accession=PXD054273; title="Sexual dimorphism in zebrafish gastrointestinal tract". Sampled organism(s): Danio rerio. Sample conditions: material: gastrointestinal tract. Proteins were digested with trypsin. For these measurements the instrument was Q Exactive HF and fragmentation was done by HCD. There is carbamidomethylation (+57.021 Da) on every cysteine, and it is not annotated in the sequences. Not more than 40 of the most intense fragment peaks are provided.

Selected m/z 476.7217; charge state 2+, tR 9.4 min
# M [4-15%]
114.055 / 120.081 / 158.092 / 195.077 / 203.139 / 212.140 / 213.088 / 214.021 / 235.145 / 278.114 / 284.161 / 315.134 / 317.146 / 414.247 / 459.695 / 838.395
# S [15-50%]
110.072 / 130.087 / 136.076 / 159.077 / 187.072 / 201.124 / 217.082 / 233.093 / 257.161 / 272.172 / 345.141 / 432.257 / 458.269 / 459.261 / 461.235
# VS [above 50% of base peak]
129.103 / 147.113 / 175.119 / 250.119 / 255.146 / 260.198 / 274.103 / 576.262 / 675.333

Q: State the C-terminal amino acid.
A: K, lysine.

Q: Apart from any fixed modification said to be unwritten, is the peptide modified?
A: Negative.

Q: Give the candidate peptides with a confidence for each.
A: NYVDNAEK - almost certain

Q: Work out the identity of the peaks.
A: 129.103 [y1-H2O]; 130.087 [y1-NH3]; 136.076 [Imm-Y]; 147.113 [y1]; 250.119 [a2]; 278.114 [b2]; 461.235 [y4]; 576.262 [y5]; 675.333 [y6]; 838.395 [y7]

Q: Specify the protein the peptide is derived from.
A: Dedicator of cytokinesis protein 1 isoform X1 (dock1, A0AC58GW59), residues 739 to 746.

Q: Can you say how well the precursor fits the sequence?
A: Theory gives m/z 476.7222; the error is then -1.0 ppm.

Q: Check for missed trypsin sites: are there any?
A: No, none.

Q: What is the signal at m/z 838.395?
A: For m/z 838.395, the assignment is y7: the last 7 residues (YVDNAEK), charge 1+.